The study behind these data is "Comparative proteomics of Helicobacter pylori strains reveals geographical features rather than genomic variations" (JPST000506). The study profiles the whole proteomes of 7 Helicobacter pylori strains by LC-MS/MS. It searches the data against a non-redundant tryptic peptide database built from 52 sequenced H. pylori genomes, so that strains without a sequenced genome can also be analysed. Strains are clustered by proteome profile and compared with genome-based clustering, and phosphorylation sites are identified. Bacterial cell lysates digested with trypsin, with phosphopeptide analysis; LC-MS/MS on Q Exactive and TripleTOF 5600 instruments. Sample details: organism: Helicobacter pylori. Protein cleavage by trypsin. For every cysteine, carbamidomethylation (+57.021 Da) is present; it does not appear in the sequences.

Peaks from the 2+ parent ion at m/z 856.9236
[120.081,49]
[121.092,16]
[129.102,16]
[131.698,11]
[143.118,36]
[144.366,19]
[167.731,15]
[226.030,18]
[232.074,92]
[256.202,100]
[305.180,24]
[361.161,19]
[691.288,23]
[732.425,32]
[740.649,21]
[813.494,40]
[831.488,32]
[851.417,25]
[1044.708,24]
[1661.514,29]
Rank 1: ACVDCLYVSVLQTGK
Conf.: good, 90%
Chemical formula: C73H121N19O24S2
Precursor error: +3.1 ppm
Matched intensity: 37%
Cleavages seen: 4 of 14
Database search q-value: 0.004
Measured neutral mass: 1711.833 Da
Order taken from the database: A1-C2, V3-Y7, S9-Q12, T13-K15
Peak assignments:
[120.081,49] [unknown]
[121.092,16] [unknown]
[129.102,16] [y1-H2O]
[131.698,11] [unknown]
[143.118,36] [unknown]
[144.366,19] [unknown]
[167.731,15] [unknown]
[226.030,18] [unknown]
[232.074,92] [b2]
[256.202,100] [unknown]
[305.180,24] [y3]
[361.161,19] [unknown]
[691.288,23] [unknown]
[732.425,32] [y7]
[740.649,21] [unknown]
[813.494,40] [y8-H2O]
[831.488,32] [y8]
[851.417,25] [unknown]
[1044.708,24] [unknown]
[1661.514,29] [unknown]